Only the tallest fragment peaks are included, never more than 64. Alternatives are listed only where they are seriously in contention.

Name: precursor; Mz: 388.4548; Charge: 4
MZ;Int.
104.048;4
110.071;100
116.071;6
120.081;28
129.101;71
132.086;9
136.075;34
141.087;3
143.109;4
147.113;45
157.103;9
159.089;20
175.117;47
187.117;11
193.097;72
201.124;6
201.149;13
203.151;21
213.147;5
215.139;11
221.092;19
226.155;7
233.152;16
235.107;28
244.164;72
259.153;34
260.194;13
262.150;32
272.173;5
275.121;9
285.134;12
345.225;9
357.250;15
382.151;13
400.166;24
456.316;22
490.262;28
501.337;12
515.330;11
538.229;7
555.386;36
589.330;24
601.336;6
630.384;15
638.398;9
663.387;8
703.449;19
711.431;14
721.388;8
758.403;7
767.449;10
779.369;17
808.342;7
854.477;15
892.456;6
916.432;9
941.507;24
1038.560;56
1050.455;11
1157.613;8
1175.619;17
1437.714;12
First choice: IDFHPSSHELQIK
Confidence in the match: 0.99
Molecular formula: C70H107N19O21 | Calculated mass: 1549.7889 Da | Intensity explained: 35% | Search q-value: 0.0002
Identified fragments:
ion	m/z
y(1)	147.113
y(2)	260.194
y(4)	501.337
y(5)	630.384
y(6)	767.449
y(7)	854.477
y(8)	941.507
y(9)	1038.560
y(10)	1175.619
y(12)	1437.714
y(1)-H2O	129.101
y(10)-H2O	1157.613
a(2)	201.124
internal PSSHE	538.229
imm. H	110.071
imm. F	120.081

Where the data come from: Proteolytic enzyme: trypsin.